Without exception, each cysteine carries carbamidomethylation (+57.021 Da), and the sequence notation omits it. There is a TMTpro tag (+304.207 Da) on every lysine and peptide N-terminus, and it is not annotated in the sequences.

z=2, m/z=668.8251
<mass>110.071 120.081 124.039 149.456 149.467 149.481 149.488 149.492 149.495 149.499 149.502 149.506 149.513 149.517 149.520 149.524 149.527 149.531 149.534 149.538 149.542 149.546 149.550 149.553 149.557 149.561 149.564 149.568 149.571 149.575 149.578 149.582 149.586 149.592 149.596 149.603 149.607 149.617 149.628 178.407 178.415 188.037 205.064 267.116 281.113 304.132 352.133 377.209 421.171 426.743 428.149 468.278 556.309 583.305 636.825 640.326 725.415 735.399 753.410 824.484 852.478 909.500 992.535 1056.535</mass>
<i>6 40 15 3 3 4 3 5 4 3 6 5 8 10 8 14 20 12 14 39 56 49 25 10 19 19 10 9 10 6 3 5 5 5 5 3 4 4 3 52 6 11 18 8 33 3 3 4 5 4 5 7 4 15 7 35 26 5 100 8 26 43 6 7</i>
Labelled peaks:
120.081: imm(F)
281.113: y2
304.132: int. VGM[Oxidation]
352.133: int. GM[Oxidation]F
421.171: y4-CH4SO
428.149: y3
468.278: b1
583.305: b2
636.825: precursor-CH4SO 2+
640.326: b3
725.415: a4
735.399: b4-H2O
753.410: b4
824.484: a5
852.478: b5
909.500: b6
992.535: b7-CH4SO
1056.535: b7
Candidate: YDGLVGM[Oxidation]FD (0.99)
Mods: oxidation on M7
Chemical formula: C54[13C]7H90N10[15N]2O19S
Precursor error: +1.1 ppm
Bond coverage: 7 of 8
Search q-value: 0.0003
Cleavage: one end was not made by the enzyme

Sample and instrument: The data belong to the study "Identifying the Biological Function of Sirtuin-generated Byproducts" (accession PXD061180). The origin of the sample is Homo sapiens. The sample: strain: HCT116; material: cell lysate; extract: soluble fraction after 48-58 °C heat gradient; multiplexed treatments: water control, O-acetyl-ADP-ribose, ADP-ribose, nicotinamide, NAD, AMP (1 mM each). The proteins had been digested by trypsin. MS instrument: Orbitrap Fusion Lumos | fragmentation: HCD.